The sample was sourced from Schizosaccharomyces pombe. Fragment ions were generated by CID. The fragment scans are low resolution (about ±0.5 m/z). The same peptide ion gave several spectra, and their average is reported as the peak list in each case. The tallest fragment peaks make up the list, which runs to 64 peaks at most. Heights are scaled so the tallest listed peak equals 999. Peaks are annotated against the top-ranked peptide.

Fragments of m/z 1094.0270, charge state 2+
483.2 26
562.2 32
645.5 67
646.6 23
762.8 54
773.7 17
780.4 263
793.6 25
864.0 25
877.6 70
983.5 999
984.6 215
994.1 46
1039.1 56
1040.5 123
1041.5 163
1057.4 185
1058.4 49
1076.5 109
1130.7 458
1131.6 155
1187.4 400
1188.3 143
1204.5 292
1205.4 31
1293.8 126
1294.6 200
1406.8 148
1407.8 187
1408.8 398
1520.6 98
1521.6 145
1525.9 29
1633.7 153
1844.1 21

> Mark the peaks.
483.2 [b4]; 645.5 [y5]; 646.6 [y5 13C]; 780.4 [b7]; 877.6 [b8-NH3]; 983.5 [y8]; 984.6 [y8 13C]; 1040.5 [b9-NH3]; 1057.4 [b9]; 1058.4 [b9 13C]; 1130.7 [y9]; 1131.6 [y9 13C]; 1187.4 [b10-NH3]; 1188.3 [b10-NH3 13C]; 1204.5 [b10]; 1205.4 [b10 13C]; 1293.8 [y10]; 1407.8 [y11]; 1520.6 [y12]; 1525.9 [b13-NH3]; 1633.7 [y13]

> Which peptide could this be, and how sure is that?
GYM(+15.99)DALLNYFPIQSTFYK (prob. 99%)

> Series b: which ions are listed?
b4, b7, b9 and b10.

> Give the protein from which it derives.
Protein dop1 (dop1, Q9C0Z4), residues 246 to 263.

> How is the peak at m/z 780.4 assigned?
m/z 780.4 is due to b7, that is, the first 7 residues (GYMDALL), charge 1+.

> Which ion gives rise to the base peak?
m/z: 983.5 | Ion: y8 | Description: the last 8 residues (PIQSTFYK), charge 1+